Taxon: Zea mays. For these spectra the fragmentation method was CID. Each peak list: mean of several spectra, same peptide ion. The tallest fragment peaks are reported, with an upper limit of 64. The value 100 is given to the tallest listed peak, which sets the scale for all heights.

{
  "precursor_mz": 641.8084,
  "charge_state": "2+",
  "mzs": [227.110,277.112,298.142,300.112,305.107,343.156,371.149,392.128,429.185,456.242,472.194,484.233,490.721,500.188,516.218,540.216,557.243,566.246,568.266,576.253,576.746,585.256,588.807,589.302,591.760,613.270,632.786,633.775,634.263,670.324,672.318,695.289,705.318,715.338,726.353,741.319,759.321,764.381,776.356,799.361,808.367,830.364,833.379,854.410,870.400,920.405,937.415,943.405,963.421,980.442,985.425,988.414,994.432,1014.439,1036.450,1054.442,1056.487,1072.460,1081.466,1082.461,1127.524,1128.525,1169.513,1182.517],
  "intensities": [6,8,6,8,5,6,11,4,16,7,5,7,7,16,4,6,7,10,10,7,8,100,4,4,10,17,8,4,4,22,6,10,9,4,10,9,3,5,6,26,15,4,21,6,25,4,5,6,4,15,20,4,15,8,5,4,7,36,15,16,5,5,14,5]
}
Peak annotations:
227.110 → y(2)
298.142 → y(3)
429.185 → y(4)
557.243 → y(5)
670.324 → y(6)
799.361 → y(7)
870.400 → y(8)
985.425 → y(9)
1072.460 → y(10)
1169.513 → y(11)
585.256 → y(11)++
484.233 → b(5)
613.270 → b(6)
726.353 → b(7)
854.410 → b(8)
1056.487 → b(10)
1127.524 → b(11)
540.216 → y(5)-NH3
1054.442 → y(10)-H2O
576.253 → y(11)-H2O++
576.746 → y(11)-NH3++
456.242 → a(5)
632.786 → precursor-H2O++
300.112 → int(PSD)
371.149 → int(PSDA)
500.188 → int(PSDAE)
1128.525 → b(11) 13C
First choice: LPSDAELQMAAH
Reliability: 99%
Modifications: none; Share of listed intensity explained: 59%; Bond coverage: 11 of 11; Order not fixed by the main ion series: none